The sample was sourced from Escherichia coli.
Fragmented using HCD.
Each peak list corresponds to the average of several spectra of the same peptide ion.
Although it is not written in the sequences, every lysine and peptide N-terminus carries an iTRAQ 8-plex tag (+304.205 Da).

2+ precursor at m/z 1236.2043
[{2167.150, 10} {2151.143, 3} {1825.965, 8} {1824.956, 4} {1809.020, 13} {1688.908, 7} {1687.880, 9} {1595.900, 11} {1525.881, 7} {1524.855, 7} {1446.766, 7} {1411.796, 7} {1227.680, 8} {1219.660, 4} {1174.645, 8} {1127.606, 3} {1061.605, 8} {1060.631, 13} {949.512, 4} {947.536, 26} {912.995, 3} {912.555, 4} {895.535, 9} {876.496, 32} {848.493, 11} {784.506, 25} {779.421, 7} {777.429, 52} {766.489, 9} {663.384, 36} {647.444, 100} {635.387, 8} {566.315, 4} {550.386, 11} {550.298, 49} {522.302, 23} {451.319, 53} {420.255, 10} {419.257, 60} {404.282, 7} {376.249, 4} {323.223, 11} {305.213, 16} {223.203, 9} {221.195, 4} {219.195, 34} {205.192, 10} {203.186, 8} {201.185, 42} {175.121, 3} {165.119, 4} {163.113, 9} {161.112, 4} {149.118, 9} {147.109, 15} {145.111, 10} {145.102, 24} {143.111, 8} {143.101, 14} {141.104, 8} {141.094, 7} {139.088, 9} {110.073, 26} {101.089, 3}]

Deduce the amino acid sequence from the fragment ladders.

The 2+ precursor at m/z 1236.2043 corresponds to a neutral mass of 2470.394 Da.

From the C-terminus, the y series, with water plus one proton (19.018) as its origin:
y1 451.319: +432.301 = K(+304.21)
y2 550.386: +99.067 = V
y3 647.444: +97.058 = P
y4 784.506: +137.062 = H
y5 912.555: +128.049 = Q
y? 1411.796: +499.241 = a gap, left open
y? 1595.900: +184.104 = perhaps A + L/I, or P + S (order unknown)
y? 1809.020: +213.120 = perhaps G + R, or N + V (order unknown)
Last y ion to MH+: 662.38 = a gap, left open

b ladder, read from the N-terminal end, beginning with a proton (1.007):
b1 419.257: +418.250 = N with the terminal +304.21
b2 550.298: +131.041 = M
b3 663.384: +113.086 = L/I
b4 777.429: +114.045 = N
b5 876.496: +99.067 = V
b6 947.536: +71.040 = A
b7 1060.631: +113.095 = L/I
b? 1446.766: +386.135 = a gap, left open
b? 1824.956: +378.190 = a gap, left open
The last b ion falls 628.43 short of MH+ minus water, which corresponds to a gap, left open

Between the cleavages of b 1446.766 and y 912.555, by the precursor mass: 113.09 = L/I

These steps get as far as NMLNVAL[gap 386.135]LQHPVK, leaving the gaps open. Mass does not tell L from I, so L stands for either.

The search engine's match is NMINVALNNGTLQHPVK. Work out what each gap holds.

386.135: NNGT, 386.155 by calculation
The whole peptide comes to 2470.394 Da, against 2470.394 measured.

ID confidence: 99%
Ions assigned: 451.319 is y1+ | 550.386 is y2+ | 647.444 is y3+ | 784.506 is y4+ | 912.555 is y5+ | 1411.796 is y10+ | 1524.855 is y11+ | 1595.900 is y12+ | 1809.020 is y14+ | 419.257 is b1+ | 550.298 is b2+ | 663.384 is b3+ | 777.429 is b4+ | 876.496 is b5+ | 947.536 is b6+ | 1060.631 is b7+ | 1174.645 is b8+ | 1446.766 is b11+ | 1687.880 is b13+ | 1824.956 is b14+ | 912.995 is b14++ | 766.489 is y4-H2O+ | 895.535 is y5-NH3+ | 522.302 is a2+ | 635.387 is a3+ | 848.493 is a5+ | 1227.680 is parent-NH3++ | 110.073 is Imm-H | 305.213 is intact tag | 420.255 is b1+ iso1 | 1525.881 is y11+ iso1 | 1688.908 is b13+ iso1 | 1825.965 is b14+ iso1